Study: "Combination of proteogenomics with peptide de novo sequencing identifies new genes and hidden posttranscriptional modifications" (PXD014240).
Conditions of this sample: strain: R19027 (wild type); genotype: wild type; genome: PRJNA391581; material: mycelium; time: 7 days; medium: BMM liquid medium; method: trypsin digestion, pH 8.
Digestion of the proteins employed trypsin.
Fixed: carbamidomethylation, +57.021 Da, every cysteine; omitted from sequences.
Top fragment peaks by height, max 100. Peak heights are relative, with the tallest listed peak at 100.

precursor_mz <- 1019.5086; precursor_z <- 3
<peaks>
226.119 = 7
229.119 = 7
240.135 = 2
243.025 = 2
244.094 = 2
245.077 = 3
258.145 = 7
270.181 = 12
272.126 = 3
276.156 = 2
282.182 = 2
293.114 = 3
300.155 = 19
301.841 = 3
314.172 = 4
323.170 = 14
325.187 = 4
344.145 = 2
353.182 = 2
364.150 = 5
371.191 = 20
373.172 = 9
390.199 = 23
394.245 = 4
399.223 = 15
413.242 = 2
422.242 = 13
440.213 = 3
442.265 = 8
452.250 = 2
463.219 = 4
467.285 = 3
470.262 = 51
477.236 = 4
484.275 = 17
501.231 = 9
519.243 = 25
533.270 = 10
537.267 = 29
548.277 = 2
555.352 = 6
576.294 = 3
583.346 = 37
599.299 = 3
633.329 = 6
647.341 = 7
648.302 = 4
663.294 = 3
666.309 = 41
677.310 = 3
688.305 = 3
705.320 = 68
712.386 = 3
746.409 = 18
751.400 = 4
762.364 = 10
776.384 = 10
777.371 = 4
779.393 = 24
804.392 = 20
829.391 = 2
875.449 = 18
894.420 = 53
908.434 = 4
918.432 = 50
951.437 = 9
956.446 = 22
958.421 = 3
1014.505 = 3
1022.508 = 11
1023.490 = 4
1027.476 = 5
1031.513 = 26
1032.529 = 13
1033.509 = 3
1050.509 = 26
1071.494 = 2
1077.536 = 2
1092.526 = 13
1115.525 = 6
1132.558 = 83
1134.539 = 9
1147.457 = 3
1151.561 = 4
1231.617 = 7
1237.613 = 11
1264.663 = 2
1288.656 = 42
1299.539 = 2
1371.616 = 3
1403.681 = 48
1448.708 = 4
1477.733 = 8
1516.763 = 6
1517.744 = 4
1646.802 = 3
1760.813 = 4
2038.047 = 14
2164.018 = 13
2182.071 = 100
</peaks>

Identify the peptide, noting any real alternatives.
AVVEAIYEPPQVDEIDGVTLNVWENEK
Confidence: high, 99%

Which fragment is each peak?
2182.071 -> y19 | 1132.558 -> y9 | 705.320 -> y5 | 470.262 -> b5 | 918.432 -> y7 | 1403.681 -> y12 | 1288.656 -> y11 | 666.309 -> PPQVDE internal | 583.346 -> b6 | 537.267 -> PPQVD internal | 1031.513 -> y8 | 519.243 -> y4 | 390.199 -> y3 | 804.392 -> y6 | 300.155 -> VEA internal | 875.449 -> b8 | 746.409 -> b7 | 399.223 -> b4 | 323.170 -> PPQ internal | 422.242 -> PPQV internal | 270.181 -> b3 | 373.172 -> y3-17 | 501.231 -> y4-18 | 442.265 -> a5 | 226.119 -> PQ internal | 229.119 -> VE internal | 258.145 -> y2-18 | 1115.525 -> y9-17 | 555.352 -> a6 | 1516.763 -> y13 | 314.172 -> EAI internal | 477.236 -> EAIY internal | 325.187 -> PQV internal | 293.114 -> YE internal | 245.077 -> DE internal | 440.213 -> PQVD internal | 272.126 -> DGV internal | 276.156 -> y2 | 244.094 -> EN internal | 452.250 -> b5-18 | 413.242 -> VEAI internal | 344.145 -> VDE internal

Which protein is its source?
Nuclear protein localization protein 4 (SMACR_04337, A0A8S9A514), residues 306 to 332.